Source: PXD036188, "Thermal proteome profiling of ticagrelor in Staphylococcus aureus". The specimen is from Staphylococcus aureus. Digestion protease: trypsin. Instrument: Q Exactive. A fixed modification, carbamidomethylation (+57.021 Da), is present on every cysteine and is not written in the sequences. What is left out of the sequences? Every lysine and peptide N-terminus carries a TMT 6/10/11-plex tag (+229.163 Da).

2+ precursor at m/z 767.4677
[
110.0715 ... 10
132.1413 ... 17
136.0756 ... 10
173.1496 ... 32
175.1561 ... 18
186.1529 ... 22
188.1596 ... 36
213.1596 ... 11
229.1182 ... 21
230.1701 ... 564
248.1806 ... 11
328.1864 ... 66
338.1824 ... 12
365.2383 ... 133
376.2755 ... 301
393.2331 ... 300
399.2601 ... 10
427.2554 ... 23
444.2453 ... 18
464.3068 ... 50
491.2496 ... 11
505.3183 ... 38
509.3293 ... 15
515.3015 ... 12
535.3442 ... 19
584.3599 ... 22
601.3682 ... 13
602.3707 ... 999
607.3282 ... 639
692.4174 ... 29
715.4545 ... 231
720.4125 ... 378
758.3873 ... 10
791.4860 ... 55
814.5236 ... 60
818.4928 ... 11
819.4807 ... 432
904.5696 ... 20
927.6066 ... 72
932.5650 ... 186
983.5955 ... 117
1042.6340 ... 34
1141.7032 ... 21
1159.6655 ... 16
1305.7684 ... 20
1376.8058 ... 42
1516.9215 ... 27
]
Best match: YVDLVIPEK 99%
Mods: only the fixed ones; Monoisotopic mass: 1532.9220 Da; Precursor error: -0.7 ppm; Matched intensity: 90%; Cleavages seen: 8 of 8; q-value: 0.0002; Protein match: Glycerol-3-phosphate cytidylyltransferase (tagD, O05155); Species: Staphylococcus aureus; Precursor neutral mass: 1532.921 Da; Order not fixed by the main ion series: none
Fragment annotation:
- 376.2755: y1 +K
- 505.3183: y2 +E
- 602.3707: y3 +P
- 715.4545: y4 +I
- 814.5236: y5 +V
- 927.6066: y6 +L
- 464.3068: y6++
- 1042.6340: y7 +D
- 1141.7032: y8 +V
- 393.2331: b1 +Y
- 607.3282: b3 +VD
- 720.4125: b4 +L
- 819.4807: b5 +V
- 932.5650: b6 +I
- 584.3599: y3-H2O
- 365.2383: a1
- 692.4174: a4
- 791.4860: a5
- 904.5696: a6
- 213.1596: int(LV)
- 229.1182: int(DL)
- 328.1864: int(VDL)
- 427.2554: int(VDLV)
- 136.0756: immonium Y
- 230.1701: cleaved tag